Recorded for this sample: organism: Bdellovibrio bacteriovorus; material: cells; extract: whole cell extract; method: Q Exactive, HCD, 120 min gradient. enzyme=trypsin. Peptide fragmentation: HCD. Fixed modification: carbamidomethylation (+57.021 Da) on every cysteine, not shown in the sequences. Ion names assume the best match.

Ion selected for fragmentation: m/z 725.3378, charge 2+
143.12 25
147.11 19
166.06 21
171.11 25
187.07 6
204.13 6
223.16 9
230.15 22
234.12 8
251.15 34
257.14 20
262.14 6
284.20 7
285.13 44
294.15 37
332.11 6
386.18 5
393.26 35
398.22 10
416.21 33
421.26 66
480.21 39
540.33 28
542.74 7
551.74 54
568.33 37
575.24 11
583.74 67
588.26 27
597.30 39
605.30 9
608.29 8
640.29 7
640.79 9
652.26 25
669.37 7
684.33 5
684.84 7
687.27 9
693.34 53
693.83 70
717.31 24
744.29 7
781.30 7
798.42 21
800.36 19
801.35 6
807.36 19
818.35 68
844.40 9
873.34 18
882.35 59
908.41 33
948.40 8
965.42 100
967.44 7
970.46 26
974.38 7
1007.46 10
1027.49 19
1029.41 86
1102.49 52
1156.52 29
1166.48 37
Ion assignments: 147.11 y1+, 294.15 y2+, 480.21 y4+, 652.26 y6+, 781.30 y7+, 882.35 y8+, 1029.41 y9+, 1166.48 y10+, 583.74 y10++, 640.29 y11++, 171.11 b2+, 284.20 b3+, 421.26 b4+, 568.33 b5+, 669.37 b6+, 798.42 b7+, 970.46 b9+, 1027.49 b10+, 1156.52 b11+, 230.15 y2-CH4SO+, 416.21 y4-CH4SO+, 588.26 y6-CH4SO+, 818.35 y8-CH4SO+, 965.42 y9-CH4SO+, 1102.49 y10-CH4SO+, 551.74 y10-CH4SO++, 608.29 y11-CH4SO++, 143.12 a2+, 393.26 a4+, 540.33 a5+, 693.34 parent-CH4SO++, 386.18 int. HFT, 398.22 int. IHF, 640.79 y11++ isotope
Likeliest peptide: GIIHFTEGDGEM[Oxidation]K (prob. 0.99)
Chemical formula: C62H96N16O22S
Calculated monoisotopic mass: 1448.6606 Da
Mass error: +0.3 ppm
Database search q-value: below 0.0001
Organism: Bdellovibrio bacteriovorus
Residues the ladder does not order: G1-I2, G8-D9